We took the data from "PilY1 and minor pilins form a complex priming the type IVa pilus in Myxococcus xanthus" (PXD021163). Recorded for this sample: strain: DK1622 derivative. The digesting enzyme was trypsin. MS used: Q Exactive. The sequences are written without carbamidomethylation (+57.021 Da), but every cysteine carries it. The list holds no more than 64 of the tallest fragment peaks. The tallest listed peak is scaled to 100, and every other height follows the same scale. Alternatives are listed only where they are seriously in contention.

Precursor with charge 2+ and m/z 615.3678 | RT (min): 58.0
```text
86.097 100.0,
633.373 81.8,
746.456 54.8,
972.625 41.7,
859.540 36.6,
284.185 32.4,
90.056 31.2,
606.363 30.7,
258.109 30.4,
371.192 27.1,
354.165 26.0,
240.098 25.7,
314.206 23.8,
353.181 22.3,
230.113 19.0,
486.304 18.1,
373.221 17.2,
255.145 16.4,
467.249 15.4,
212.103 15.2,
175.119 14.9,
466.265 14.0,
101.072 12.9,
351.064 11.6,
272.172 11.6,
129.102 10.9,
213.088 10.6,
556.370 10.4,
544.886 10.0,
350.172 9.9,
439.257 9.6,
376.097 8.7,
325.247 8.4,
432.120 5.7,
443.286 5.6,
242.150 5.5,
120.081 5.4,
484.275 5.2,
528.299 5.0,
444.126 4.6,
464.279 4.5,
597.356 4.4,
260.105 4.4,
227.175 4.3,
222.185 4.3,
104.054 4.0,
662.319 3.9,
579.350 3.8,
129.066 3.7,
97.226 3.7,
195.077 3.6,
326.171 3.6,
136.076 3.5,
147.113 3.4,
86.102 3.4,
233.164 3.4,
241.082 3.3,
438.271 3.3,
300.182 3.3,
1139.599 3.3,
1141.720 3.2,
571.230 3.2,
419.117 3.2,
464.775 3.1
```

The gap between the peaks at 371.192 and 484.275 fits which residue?
The gap comes to 113.083. The residue that fits is leucine or isoleucine (L/I), residue mass 113.084.

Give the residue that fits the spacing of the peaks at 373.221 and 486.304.
The gap comes to 113.083. The residue that fits is leucine or isoleucine (L/I), residue mass 113.084.

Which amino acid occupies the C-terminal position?
It is arginine (R).

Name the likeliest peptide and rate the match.
1. QELLIFITPR (prob. 0.99)

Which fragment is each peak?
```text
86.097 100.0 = immonium L/I,
633.373 81.8 = y(5),
746.456 54.8 = y(6),
972.625 41.7 = y(8),
859.540 36.6 = y(7),
284.185 32.4 = unknown,
90.056 31.2 = unknown,
606.363 30.7 = prec-H2O 2+,
258.109 30.4 = b(2),
371.192 27.1 = b(3),
354.165 26.0 = b(3)-NH3,
240.098 25.7 = b(2)-H2O,
314.206 23.8 = unknown,
353.181 22.3 = b(3)-H2O,
230.113 19.0 = a(2),
486.304 18.1 = y(4),
373.221 17.2 = y(3),
255.145 16.4 = y(2)-NH3,
467.249 15.4 = b(4)-NH3,
212.103 15.2 = unknown,
175.119 14.9 = y(1),
466.265 14.0 = b(4)-H2O,
101.072 12.9 = a(1),
351.064 11.6 = unknown,
272.172 11.6 = y(2),
129.102 10.9 = unknown,
213.088 10.6 = unknown,
556.370 10.4 = unknown,
544.886 10.0 = unknown,
350.172 9.9 = unknown,
439.257 9.6 = unknown,
376.097 8.7 = unknown,
325.247 8.4 = unknown,
432.120 5.7 = unknown,
443.286 5.6 = unknown,
242.150 5.5 = unknown,
120.081 5.4 = immonium F,
484.275 5.2 = b(4),
528.299 5.0 = unknown,
444.126 4.6 = unknown,
464.279 4.5 = unknown,
597.356 4.4 = b(5),
260.105 4.4 = unknown,
227.175 4.3 = internal LL,
222.185 4.3 = unknown,
104.054 4.0 = unknown,
662.319 3.9 = unknown,
579.350 3.8 = b(5)-H2O,
129.066 3.7 = unknown,
97.226 3.7 = unknown,
195.077 3.6 = unknown,
326.171 3.6 = unknown,
136.076 3.5 = unknown,
147.113 3.4 = unknown,
86.102 3.4 = unknown,
233.164 3.4 = unknown,
241.082 3.3 = b(2)-NH3,
438.271 3.3 = unknown,
300.182 3.3 = unknown,
1139.599 3.3 = unknown,
1141.720 3.2 = unknown,
571.230 3.2 = unknown,
419.117 3.2 = unknown,
464.775 3.1 = unknown
```

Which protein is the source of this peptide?
Type IV pilus secretin PilQ (pilQ, Q1D0B4), residues 881 to 890.

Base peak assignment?
The signal at m/z 86.097 corresponds to immonium L/I, namely the immonium ion of leucine or isoleucine.

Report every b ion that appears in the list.
b2, b3, b4 and b5.